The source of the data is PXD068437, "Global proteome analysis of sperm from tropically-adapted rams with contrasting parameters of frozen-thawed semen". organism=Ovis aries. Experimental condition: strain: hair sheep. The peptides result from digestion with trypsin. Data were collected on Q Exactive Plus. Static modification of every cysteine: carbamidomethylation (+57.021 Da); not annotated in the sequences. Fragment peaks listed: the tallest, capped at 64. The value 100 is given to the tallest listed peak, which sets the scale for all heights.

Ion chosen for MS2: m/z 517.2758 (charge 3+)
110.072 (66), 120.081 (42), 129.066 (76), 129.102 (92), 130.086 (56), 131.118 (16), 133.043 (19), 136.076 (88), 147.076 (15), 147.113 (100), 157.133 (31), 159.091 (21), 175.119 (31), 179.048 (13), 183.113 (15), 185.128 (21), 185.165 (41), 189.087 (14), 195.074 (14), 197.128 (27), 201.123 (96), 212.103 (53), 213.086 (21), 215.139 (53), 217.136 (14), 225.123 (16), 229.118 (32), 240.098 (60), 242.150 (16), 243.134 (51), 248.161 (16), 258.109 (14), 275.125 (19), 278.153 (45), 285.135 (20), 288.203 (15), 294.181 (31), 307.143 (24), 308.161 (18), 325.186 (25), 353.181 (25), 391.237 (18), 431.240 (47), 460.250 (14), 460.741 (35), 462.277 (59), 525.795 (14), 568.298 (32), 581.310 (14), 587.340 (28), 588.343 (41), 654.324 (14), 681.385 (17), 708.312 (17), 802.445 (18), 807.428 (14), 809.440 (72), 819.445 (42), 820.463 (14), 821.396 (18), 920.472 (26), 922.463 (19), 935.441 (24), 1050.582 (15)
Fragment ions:
y1 +K 147.113
y2 +F 294.181
y3 +H 431.240
y4 +H 568.298
y5 +L 681.385
y7 +GA 809.440
y9 +LQ 1050.582
y9++ 525.795
b2 +EQ 258.109
y1-H2O 129.102
y1-NH3 130.086
y8-NH3 920.472
y8-NH3++ 460.741
y10-H2O++ 581.310
b2-H2O 240.098
b3-H2O 353.181
internal GAL 242.150
H immonium 110.072
F immonium 120.081
Best candidate: EQLELQGALHHFK (99%)
PTMs: none
Formula: C70H108N20O20
Explained intensity: 37%
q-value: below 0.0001